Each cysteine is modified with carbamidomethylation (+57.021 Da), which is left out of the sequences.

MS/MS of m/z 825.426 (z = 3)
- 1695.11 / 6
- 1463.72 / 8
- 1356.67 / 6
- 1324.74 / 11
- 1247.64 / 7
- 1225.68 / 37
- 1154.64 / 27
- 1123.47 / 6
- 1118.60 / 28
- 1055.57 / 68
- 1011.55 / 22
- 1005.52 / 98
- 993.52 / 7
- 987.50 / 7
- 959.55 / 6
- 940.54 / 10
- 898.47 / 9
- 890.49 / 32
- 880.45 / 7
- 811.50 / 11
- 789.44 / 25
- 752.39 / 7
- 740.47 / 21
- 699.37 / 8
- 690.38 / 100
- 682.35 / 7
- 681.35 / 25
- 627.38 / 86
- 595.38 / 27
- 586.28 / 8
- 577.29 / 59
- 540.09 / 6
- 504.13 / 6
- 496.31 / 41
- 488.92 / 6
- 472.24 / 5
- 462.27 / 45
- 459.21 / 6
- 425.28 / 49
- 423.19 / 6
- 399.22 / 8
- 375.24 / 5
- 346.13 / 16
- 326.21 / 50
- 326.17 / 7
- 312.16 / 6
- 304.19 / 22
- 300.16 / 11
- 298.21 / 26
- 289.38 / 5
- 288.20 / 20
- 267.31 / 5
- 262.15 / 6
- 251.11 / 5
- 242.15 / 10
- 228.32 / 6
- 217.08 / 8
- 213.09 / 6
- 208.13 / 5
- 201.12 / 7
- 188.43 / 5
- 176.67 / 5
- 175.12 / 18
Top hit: ETLQNLAQISEEIDTVLDSISR
Match confidence: near certain
Alternatives: n/a
PTMs: none
Theoretical neutral mass: 2473.2548 Da
Cleavages seen: 15 of 21
From protein: PilJ protein (pilJ, P73173)
Assignments: y1 = 175.12; IS internal = 201.12; b2-18 = 213.09; SE internal = 217.08; LQ internal = 242.15; y2 = 262.15; b3-18 = 326.17; SEE internal = 346.13; y3 = 375.24; ISEE internal = 459.21; y4 = 462.27; b4 = 472.24; y5 = 577.29; b5 = 586.28; b6-18 = 681.35; b6-17 = 682.35; y6 = 690.38; b6 = 699.37; b7-18 = 752.39; y7 = 789.44; b8-18 = 880.45; y8 = 890.49; b8 = 898.47; y9-18 = 987.50; y9 = 1005.52; b9 = 1011.55; y10 = 1118.60; b12 = 1356.67; y13 = 1463.72

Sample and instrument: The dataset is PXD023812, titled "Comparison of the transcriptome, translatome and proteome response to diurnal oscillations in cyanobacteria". The sample was sourced from Synechocystis sp. PCC 6803 substr. GT-I. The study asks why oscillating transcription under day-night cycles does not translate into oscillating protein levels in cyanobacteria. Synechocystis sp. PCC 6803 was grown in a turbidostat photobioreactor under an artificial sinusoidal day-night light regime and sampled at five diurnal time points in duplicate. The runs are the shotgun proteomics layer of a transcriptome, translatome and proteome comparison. Sample conditions: strain: PCC 6803 substrain GT-I; material: cells; medium: BG-11; setting: turbidostat photobioreactor, artificial day-night light regime, 7% CO2. The proteins were cleaved with trypsin. Which instrument and fragmentation? Q Exactive HF and HCD.